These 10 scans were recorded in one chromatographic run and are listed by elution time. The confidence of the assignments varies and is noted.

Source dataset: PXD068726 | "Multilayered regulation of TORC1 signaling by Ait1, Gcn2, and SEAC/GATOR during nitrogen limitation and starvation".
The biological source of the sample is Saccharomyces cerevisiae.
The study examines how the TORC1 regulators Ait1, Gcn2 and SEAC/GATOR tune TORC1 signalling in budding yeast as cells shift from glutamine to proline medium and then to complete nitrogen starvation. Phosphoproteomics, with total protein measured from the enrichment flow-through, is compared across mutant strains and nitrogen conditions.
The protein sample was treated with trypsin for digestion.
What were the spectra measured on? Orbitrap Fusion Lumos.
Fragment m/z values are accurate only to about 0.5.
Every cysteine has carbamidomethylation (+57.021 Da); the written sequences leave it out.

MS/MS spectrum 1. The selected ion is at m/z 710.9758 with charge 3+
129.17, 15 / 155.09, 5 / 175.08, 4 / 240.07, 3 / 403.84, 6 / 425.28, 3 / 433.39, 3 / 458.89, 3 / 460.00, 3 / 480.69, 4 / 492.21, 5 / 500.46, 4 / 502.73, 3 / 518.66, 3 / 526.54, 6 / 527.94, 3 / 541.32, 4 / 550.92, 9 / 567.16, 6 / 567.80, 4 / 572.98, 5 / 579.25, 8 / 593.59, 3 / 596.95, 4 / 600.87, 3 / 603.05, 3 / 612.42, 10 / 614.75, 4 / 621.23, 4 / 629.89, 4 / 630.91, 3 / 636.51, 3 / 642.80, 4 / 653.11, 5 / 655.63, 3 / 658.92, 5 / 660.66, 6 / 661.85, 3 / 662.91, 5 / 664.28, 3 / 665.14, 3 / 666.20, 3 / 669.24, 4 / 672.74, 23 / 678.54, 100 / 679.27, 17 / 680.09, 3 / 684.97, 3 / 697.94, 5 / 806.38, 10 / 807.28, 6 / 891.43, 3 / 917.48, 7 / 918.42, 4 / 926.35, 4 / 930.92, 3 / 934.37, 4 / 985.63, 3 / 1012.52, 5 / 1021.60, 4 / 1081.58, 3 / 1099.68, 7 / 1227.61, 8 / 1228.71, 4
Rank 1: S[Phospho]LDDRQGEESQKGETSER (85%); SLDDRQGEES[Phospho]QKGETSER (10%)
Localization is not certain.
PTMs: phosphorylation on S1 | Calculated mass: 2129.8862 Da | Taxon: Saccharomyces cerevisiae | Neutral mass: 2129.906 Da
Annotation for the leading candidate:
m/z 678.54: prec-H3PO4+++
m/z 806.38: y7
m/z 579.25: y15+++
m/z 1227.61: b11-H3PO4
m/z 807.28: y7 13C
m/z 1012.52: b9-H3PO4
m/z 492.21: y4
m/z 621.23: y5
m/z 175.08: y1
m/z 934.37: y8
m/z 1228.71: b11-H3PO4 13C
m/z 1021.60: y9

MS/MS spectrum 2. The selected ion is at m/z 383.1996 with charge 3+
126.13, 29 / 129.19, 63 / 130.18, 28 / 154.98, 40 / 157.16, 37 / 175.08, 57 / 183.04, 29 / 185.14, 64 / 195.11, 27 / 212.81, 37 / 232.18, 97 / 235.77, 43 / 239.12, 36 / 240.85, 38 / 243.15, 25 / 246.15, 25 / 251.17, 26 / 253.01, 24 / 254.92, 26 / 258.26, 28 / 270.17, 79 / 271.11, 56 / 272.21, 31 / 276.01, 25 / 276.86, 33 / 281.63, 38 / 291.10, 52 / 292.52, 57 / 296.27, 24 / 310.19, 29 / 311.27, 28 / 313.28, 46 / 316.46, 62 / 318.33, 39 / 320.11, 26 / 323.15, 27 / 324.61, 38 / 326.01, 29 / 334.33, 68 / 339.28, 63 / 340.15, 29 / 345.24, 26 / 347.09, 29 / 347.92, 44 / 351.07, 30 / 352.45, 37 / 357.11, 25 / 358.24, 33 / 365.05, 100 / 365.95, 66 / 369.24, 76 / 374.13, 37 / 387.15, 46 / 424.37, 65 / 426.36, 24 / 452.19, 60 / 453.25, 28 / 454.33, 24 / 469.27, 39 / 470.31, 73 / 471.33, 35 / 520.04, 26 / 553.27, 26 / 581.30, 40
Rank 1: RISLQT[Phospho]HGR (85%); RIS[Phospho]LQTHGR (10%)
Localization is not certain.
PTMs: phosphorylation on T6 | Calculated mass: 1146.5659 Da | Taxon: Saccharomyces cerevisiae | Neutral mass: 1146.577 Da
Annotation for the leading candidate:
m/z 232.18: y2
m/z 270.17: b2
m/z 369.24: y3
m/z 470.31: b4
m/z 129.19: a1
m/z 175.08: y1
m/z 235.77: b4++
m/z 157.16: y1-H2O

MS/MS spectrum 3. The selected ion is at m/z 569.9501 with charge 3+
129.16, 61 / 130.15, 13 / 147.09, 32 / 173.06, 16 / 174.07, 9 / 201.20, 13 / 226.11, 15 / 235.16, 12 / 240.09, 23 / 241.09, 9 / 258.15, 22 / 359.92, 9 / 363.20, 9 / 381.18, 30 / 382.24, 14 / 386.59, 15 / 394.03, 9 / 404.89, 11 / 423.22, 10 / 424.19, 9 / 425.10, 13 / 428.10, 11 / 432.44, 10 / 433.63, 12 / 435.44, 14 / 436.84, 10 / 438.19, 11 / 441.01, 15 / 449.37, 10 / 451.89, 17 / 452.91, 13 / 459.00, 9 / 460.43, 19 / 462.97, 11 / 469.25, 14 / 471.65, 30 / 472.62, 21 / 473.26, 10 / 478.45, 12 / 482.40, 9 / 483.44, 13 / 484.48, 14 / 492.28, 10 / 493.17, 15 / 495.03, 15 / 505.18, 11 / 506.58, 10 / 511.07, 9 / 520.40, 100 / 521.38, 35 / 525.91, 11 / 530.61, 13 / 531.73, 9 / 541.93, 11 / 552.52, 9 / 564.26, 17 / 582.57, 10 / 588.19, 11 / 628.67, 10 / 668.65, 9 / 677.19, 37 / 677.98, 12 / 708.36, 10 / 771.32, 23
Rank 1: EQPKVEKPIS[Phospho]ESEK (95%)
PTMs: phosphorylation on S10 | Calculated mass: 1706.8128 Da | Taxon: Saccharomyces cerevisiae | Neutral mass: 1706.828 Da
Annotation:
m/z 129.16: y1-H2O
m/z 677.19: y11++ or y12-H3PO4++
m/z 147.09: y1
m/z 240.09: b2-H2O
m/z 258.15: b2
m/z 435.44: y7++
m/z 492.28: y4
m/z 363.20: y3

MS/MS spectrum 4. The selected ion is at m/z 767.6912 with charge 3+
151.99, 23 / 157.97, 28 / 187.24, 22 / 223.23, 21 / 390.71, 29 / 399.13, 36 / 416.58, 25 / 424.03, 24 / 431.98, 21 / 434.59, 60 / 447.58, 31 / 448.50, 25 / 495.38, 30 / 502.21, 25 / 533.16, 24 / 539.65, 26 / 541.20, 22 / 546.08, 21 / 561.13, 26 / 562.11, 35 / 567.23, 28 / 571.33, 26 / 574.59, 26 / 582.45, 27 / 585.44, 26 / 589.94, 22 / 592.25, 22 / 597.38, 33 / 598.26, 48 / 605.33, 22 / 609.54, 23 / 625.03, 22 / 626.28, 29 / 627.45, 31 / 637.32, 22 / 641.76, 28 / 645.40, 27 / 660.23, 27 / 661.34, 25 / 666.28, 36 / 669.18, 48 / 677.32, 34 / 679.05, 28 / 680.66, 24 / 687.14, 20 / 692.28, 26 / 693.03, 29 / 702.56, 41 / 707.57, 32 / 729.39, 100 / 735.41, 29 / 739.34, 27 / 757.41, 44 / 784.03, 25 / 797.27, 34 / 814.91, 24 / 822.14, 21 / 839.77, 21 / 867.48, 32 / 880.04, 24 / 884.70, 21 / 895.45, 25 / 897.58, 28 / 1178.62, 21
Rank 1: RKS[Phospho]SSVT[Phospho]LSPTISHNNNNGK (20%); RKSS[Phospho]SVT[Phospho]LSPTISHNNNNGK (15%); RKSSSVT[Phospho]LS[Phospho]PTISHNNNNGK (15%); RKS[Phospho]SSVTLS[Phospho]PTISHNNNNGK (15%); something unlisted (35%)
Localization is not certain.
Neutral mass: 2300.052 Da
Annotation for the leading candidate:
m/z 598.26: y11++
m/z 399.13: y7++ or y11+++
m/z 797.27: y7
m/z 627.45: b6-H3PO4
m/z 626.28: b5
m/z 735.41: prec-H3PO4+++
m/z 641.76: y12++
m/z 660.23: y6
m/z 431.98: y4
m/z 546.08: y5

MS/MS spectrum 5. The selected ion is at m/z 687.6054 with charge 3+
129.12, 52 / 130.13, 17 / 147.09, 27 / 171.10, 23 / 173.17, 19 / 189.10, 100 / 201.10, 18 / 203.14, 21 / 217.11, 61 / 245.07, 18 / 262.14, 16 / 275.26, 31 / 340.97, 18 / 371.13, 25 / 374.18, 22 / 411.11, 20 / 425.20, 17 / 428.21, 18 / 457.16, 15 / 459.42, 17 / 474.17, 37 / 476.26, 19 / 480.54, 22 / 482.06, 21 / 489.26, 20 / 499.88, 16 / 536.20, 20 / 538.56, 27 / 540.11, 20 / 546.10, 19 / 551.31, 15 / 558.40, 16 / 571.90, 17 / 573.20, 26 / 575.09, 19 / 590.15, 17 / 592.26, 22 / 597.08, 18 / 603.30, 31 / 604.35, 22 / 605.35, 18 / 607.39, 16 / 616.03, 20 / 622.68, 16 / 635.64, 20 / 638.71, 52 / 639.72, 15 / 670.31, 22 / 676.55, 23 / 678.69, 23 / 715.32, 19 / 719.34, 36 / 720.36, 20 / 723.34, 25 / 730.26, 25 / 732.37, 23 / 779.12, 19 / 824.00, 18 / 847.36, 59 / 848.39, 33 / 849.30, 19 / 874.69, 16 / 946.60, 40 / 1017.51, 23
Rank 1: SEGDEES[Phospho]DDAVDENDVKK (95%)
PTMs: phosphorylation on S7 | Calculated mass: 2059.7743 Da | Taxon: Saccharomyces cerevisiae | Neutral mass: 2059.794 Da
Annotation:
m/z 189.10: a2
m/z 217.11: b2
m/z 847.36: y7
m/z 129.12: y1-H2O
m/z 946.60: y8
m/z 848.39: y7 13C
m/z 275.26: y2
m/z 603.30: y5
m/z 147.09: y1
m/z 371.13: b4-H2O
m/z 723.34: y13-H3PO4++
m/z 732.37: y6
m/z 1017.51: y9
m/z 374.18: y3
m/z 489.26: y4
m/z 715.32: y6-NH3

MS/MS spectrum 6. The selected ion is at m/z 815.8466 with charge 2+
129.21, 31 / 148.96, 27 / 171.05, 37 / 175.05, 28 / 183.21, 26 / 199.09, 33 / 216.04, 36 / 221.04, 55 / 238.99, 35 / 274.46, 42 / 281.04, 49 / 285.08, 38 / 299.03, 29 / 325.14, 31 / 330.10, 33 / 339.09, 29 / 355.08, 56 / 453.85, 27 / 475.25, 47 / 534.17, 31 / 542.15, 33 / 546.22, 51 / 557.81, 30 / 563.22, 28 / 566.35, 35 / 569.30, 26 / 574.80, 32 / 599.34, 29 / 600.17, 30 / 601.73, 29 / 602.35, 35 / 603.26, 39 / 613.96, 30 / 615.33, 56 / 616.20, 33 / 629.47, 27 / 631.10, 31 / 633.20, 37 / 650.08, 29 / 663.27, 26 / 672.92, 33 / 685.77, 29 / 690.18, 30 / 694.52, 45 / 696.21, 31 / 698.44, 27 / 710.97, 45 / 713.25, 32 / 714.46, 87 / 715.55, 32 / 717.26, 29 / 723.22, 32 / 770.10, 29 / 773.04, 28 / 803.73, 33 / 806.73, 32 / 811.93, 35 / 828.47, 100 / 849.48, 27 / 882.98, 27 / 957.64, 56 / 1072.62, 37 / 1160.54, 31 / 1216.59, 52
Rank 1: TNTGSDENVS[Phospho]ASGGVR (95%)
PTMs: phosphorylation on S10 | Calculated mass: 1629.6632 Da | Taxon: Saccharomyces cerevisiae | Neutral mass: 1629.679 Da
Annotation:
m/z 828.47: y9-H3PO4
m/z 615.33: y7-H3PO4
m/z 1216.59: y13-H3PO4
m/z 546.22: y6
m/z 475.25: y5
m/z 216.04: b2
m/z 713.25: y7
m/z 806.73: prec-H2O++
m/z 299.03: b3-H2O
m/z 175.05: y1
m/z 629.47: y12++

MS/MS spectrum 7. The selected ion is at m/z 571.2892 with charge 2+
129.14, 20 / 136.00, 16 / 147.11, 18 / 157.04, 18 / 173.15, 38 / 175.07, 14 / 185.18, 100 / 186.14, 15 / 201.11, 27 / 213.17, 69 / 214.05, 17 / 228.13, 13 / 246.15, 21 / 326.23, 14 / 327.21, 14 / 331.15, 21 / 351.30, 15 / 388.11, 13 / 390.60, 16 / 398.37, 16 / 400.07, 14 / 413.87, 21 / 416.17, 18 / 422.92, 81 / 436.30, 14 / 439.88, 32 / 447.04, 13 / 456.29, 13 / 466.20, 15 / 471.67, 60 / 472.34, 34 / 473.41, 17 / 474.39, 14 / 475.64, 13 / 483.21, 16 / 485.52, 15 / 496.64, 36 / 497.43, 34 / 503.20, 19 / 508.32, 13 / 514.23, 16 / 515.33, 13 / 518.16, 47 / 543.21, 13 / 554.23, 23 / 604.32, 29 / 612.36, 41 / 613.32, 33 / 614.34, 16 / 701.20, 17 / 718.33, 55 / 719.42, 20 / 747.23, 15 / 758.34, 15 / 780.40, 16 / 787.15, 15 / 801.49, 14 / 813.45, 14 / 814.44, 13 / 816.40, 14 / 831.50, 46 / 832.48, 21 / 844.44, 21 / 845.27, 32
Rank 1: VLLNTTSS[Phospho]AR (45%); VLLNTT[Phospho]SSAR (25%); VLLNTTS[Phospho]SAR (25%)
Localization is not certain.
Taxon: Saccharomyces cerevisiae | Neutral mass: 1140.564 Da
Annotation for the leading candidate:
m/z 185.18: a2
m/z 213.17: b2
m/z 718.33: y7-H3PO4
m/z 831.50: y8-H3PO4
m/z 604.32: y6-H3PO4
m/z 246.15: y2
m/z 832.48: y8-H3PO4 13C
m/z 719.42: y7-H3PO4 13C
m/z 503.20: y5-H3PO4
m/z 157.04: y1-H2O
m/z 483.21: y4-NH3
m/z 175.07: y1
m/z 816.40: y7
m/z 326.23: b3
m/z 228.13: y2-H2O

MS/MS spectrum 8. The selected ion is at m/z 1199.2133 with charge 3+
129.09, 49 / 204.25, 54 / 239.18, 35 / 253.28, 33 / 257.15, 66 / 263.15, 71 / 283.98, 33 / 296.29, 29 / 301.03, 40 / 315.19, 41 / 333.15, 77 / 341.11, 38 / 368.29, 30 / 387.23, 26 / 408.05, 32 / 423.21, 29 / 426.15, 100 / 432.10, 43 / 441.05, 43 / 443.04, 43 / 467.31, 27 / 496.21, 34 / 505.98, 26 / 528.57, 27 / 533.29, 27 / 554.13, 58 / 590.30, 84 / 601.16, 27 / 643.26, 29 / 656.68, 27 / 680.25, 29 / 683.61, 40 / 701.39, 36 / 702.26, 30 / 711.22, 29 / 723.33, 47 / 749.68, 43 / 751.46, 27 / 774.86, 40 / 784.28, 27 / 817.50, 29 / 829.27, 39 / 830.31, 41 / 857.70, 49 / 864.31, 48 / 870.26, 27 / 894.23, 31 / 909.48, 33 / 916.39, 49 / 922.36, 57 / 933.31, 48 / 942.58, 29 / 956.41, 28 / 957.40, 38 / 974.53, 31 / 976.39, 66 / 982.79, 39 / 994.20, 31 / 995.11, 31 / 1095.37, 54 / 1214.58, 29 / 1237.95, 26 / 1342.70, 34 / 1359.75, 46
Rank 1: M[Oxidation]DYQPSQQPDSLQNQGFQQQQEQQQGTVEGK (90%)
PTMs: oxidation on M1 | Calculated mass: 3594.5917 Da | Taxon: Saccharomyces cerevisiae | Neutral mass: 3594.618 Da
Annotation:
m/z 426.15: b3
m/z 590.30: y6
m/z 333.15: y3
m/z 263.15: b2
m/z 554.13: b4
m/z 204.25: y2
m/z 1095.37: y19++
m/z 129.09: y1-H2O
m/z 1359.75: y12
m/z 432.10: y4
m/z 994.20: b8
m/z 974.53: y9
m/z 680.25: y12++
m/z 1214.58: y11-NH3
m/z 956.41: y9-H2O
m/z 533.29: y5
m/z 1237.95: b21-H2O++

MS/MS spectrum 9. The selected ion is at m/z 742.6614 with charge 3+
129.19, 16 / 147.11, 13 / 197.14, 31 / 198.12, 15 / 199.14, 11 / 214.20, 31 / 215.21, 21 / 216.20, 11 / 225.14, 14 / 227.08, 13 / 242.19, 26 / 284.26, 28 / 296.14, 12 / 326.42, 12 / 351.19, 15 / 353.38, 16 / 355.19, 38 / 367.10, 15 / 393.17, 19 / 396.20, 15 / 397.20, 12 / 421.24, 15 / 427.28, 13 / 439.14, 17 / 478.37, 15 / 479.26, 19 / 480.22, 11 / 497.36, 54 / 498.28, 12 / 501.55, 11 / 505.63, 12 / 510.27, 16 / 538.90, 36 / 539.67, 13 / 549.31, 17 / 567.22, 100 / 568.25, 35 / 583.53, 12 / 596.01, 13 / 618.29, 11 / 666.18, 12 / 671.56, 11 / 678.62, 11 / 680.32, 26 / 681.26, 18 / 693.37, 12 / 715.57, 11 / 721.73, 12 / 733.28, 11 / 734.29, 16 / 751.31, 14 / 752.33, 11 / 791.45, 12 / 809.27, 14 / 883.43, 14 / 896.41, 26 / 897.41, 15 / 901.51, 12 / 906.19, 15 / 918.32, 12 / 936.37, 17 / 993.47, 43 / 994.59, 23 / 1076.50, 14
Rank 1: QLGNT[Phospho]SSVANT[Phospho]PSEIPDAHK (55%); QLGNTS[Phospho]SVANT[Phospho]PSEIPDAHK (30%); QLGNTSS[Phospho]VANT[Phospho]PSEIPDAHK (10%)
Localization is not certain.
Taxon: Saccharomyces cerevisiae | Neutral mass: 2224.962 Da
Annotation for the leading candidate:
m/z 567.22: y5
m/z 497.36: y9++
m/z 993.47: y9
m/z 355.19: y3
m/z 538.90: y10-H3PO4++
m/z 568.25: y5 13C
m/z 214.20: a2
m/z 284.26: y2 or y5++
m/z 242.19: b2
m/z 680.32: y6
m/z 896.41: y8
m/z 994.59: y9 13C
m/z 936.37: b17++
m/z 897.41: y8 13C
m/z 396.20: b4-NH3
m/z 1076.50: y10-H3PO4
m/z 225.14: b2-NH3
m/z 809.27: y7
m/z 596.01: y11-H3PO4++
m/z 147.11: y1

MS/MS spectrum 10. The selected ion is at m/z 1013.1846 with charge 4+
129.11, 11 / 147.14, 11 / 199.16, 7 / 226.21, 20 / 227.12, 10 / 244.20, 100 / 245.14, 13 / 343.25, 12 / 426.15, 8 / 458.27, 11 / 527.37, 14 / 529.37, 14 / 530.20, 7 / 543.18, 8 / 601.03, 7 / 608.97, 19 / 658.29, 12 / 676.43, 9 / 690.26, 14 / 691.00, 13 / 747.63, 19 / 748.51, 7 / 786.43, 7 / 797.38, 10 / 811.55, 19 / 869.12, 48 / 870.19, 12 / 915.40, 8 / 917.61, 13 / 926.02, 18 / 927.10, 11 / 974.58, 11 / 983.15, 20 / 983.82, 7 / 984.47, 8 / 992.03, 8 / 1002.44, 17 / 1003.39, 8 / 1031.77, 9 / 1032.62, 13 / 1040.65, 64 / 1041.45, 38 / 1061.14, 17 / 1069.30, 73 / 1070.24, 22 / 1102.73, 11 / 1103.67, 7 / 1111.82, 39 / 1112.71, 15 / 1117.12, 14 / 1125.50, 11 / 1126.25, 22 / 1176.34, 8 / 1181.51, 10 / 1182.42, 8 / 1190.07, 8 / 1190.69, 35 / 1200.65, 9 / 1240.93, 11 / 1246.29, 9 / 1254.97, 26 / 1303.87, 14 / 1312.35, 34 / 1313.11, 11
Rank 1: RNPELTRGEYYNQDNNDGLEEDES[Phospho]ESEQEADVPK (90%); RNPELTRGEYYNQDNNDGLEEDESES[Phospho]EQEADVPK (10%)
Localization is not certain.
PTMs: phosphorylation on S24 | Calculated mass: 4048.6720 Da | Taxon: Saccharomyces cerevisiae | Neutral mass: 4048.709 Da
Annotation for the leading candidate:
m/z 244.20: y2
m/z 1069.30: b18++
m/z 1040.65: b17++
m/z 869.12: b14++
m/z 1312.35: b22++
m/z 983.15: b16++
m/z 226.21: y2-H2O
m/z 608.97: b10++
m/z 811.55: b13++
m/z 747.63: b12++
m/z 926.02: b15++
m/z 1002.44: y9
m/z 527.37: b9++
m/z 529.37: y5
m/z 343.25: y3
m/z 658.29: y6
m/z 147.14: y1
m/z 1125.50: b19++
m/z 458.27: y4
m/z 129.11: a1 or y1-H2O
m/z 1200.65: y11-H3PO4
m/z 1190.07: b20++
m/z 915.40: y8
m/z 1003.39: y9 13C
m/z 786.43: y7
m/z 601.03: y11-H3PO4++